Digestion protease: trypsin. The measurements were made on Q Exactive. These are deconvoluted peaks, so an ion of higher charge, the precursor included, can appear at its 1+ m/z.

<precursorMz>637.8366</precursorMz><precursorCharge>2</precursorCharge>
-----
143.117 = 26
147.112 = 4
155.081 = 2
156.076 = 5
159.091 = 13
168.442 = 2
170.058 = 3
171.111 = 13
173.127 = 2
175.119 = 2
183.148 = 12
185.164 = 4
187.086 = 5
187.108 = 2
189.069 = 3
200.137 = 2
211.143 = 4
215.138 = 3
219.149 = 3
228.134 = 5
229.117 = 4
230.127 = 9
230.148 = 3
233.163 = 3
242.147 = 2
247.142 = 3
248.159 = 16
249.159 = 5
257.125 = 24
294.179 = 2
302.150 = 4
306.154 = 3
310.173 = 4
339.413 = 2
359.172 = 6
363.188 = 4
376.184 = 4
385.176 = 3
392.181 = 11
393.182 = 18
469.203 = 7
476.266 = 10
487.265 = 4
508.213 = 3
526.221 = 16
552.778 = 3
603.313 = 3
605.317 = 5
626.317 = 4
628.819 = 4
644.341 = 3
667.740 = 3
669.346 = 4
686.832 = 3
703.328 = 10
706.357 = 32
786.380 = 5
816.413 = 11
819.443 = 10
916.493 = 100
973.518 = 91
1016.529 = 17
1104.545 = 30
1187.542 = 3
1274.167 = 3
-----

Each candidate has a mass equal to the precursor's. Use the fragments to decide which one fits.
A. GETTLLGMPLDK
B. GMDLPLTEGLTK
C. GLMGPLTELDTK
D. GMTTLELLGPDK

Option: C; peptide: GLMGPLTELDTK. Counting the matched b and y ions gives 2 for A, 3 for B, 15 for C and 3 for D.

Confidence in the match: 0.99
Fragment assignments: y1 = 147.112, y2 = 248.159, y3 = 363.188, y4 = 476.266, y5 = 605.317, y6 = 706.357, y7 = 819.443, y8 = 916.493, y9 = 973.518, y9 2+ = 487.265, y10 = 1104.545, y10 2+ = 552.778, b2 = 171.111, b3 = 302.150, b4 = 359.172, y2-H2O = 230.148, a2 = 143.117, parent-H2O 2+ = 628.819, internal-GP = 155.081, internal-PL-CO = 183.148, internal-MG = 189.069, internal-PL = 211.143, internal-LT = 215.138, internal-LD = 229.117, internal-PLTELD = 669.346